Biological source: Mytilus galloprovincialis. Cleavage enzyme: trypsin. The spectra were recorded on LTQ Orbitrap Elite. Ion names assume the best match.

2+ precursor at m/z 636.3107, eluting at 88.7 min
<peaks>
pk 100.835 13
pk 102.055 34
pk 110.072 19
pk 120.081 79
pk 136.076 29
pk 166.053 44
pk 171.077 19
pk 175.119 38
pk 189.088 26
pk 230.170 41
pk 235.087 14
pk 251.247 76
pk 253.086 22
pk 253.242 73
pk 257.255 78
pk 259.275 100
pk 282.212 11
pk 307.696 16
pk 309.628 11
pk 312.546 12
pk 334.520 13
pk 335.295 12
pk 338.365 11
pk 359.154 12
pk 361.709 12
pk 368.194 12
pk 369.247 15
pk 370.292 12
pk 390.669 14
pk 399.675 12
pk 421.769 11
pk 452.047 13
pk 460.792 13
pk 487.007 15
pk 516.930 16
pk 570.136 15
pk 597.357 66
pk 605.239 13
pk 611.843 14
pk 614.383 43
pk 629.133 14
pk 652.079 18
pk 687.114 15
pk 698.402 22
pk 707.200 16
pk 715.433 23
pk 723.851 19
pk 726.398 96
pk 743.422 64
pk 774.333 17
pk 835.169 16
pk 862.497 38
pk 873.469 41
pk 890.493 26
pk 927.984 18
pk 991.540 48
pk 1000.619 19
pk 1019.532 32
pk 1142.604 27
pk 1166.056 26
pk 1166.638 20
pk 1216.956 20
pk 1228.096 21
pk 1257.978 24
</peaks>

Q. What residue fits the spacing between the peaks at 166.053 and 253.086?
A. gap=87.033; residue=serine (S); residue mass=87.032

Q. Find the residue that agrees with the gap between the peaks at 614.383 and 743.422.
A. The gap is 129.039, which matches glutamate (E), residue mass 129.043.

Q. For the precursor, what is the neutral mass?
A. It comes to 1270.607 Da, via (m/z − 1.00728) × 2.

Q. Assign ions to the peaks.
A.
- 166.05: y1 +M[Oxidation]
- 253.09: y2 +S
- 614.38: b3 +[TMT6plex]-RID
- 743.42: b4 +E
- 890.49: b5 +F
- 1019.53: b6 +E
- 189.09: y2-CH4SO
- 597.36: b3-NH3
- 726.40: b4-NH3
- 873.47: b5-NH3
- 715.43: a4
- 862.50: a5
- 991.54: a6
- 102.06: imm(E)
- 120.08: imm(F)
- 230.17: whole tag

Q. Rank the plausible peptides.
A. [TMT6plex]-RIDEFESM[Oxidation]
Match confidence: 98%